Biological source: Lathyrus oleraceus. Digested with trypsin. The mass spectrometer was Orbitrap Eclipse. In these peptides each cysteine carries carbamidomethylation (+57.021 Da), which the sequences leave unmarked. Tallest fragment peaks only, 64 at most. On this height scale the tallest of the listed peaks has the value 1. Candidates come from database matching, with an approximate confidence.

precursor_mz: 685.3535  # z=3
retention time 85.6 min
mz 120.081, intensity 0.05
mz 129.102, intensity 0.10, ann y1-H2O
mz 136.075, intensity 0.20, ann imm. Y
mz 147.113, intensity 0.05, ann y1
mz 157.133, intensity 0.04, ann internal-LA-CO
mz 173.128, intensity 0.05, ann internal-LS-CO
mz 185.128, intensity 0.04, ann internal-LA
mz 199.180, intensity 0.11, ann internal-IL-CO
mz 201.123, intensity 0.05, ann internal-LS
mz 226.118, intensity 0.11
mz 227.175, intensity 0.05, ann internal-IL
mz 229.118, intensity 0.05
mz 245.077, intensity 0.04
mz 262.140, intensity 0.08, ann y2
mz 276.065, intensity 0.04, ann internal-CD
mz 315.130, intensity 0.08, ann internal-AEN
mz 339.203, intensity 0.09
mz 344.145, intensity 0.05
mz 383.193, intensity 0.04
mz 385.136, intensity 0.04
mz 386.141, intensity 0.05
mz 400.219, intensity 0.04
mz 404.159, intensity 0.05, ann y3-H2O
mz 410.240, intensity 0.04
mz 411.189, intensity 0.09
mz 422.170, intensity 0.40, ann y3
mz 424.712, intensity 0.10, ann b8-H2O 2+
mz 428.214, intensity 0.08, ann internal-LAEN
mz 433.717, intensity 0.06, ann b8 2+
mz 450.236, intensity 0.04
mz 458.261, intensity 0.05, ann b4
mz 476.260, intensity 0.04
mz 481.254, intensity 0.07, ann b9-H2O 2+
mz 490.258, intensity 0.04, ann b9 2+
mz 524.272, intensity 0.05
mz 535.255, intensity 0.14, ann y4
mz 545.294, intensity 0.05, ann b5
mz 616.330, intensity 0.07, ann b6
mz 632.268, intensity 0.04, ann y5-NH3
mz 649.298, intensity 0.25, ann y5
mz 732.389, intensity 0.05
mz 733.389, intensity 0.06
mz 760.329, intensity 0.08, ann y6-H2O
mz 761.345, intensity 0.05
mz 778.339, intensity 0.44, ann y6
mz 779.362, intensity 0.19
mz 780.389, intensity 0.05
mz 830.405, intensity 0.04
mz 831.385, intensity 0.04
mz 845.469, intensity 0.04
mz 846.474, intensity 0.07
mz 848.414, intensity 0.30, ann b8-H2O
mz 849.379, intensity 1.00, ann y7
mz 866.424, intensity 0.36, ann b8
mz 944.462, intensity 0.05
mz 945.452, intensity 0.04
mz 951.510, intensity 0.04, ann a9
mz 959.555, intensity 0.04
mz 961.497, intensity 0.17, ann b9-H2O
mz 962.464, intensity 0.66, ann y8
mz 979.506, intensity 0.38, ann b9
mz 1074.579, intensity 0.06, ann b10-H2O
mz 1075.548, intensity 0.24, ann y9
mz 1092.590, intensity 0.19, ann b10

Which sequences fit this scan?
TDKLSAYSILLAENICDK 99%

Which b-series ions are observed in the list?
b4, b5, b6, b8, b9 and b10.

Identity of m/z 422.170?
Assignment for m/z 422.170: y3, i.e. the last 3 residues (CDK), charge 1+.

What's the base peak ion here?
The peak at m/z 849.379 comes from y7, that is, the last 7 residues (AENICDK), charge 1+.